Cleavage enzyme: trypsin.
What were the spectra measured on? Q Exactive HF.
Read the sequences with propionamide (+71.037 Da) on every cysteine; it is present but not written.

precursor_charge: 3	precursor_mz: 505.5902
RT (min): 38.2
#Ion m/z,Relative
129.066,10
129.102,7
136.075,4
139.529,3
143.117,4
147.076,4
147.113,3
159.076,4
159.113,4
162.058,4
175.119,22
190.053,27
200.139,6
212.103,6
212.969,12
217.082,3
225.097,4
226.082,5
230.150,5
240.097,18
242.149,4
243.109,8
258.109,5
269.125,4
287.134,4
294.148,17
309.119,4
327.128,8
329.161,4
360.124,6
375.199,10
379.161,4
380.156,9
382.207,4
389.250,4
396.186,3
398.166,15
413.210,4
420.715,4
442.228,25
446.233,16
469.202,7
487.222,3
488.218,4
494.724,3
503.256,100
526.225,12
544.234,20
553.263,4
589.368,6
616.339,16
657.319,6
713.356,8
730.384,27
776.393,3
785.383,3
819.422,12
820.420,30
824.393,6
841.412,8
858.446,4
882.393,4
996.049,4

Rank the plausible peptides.
1. EQSAAGLQNLGAAER [firm]

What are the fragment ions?
175.12: y(1) | 375.20: y(3) | 446.23: y(4) | 503.26: y(5) | 616.34: y(6) | 730.38: y(7) | 858.45: y(8) | 258.11: b(2) | 487.22: b(5) | 544.23: b(6) | 657.32: b(7) | 785.38: b(8) | 287.13: y(2)-NH3 | 713.36: y(7)-NH3 | 841.41: y(8)-NH3 | 420.72: y(8)-H2O 2+ | 240.10: b(2)-H2O | 327.13: b(3)-H2O | 398.17: b(4)-H2O | 469.20: b(5)-H2O | 526.23: b(6)-H2O | 882.39: b(9)-NH3 | 129.07: internal AG | 159.08: internal SA | 242.15: internal LQ | 243.11: internal QN

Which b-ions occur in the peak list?
b2, b5, b6, b7 and b8.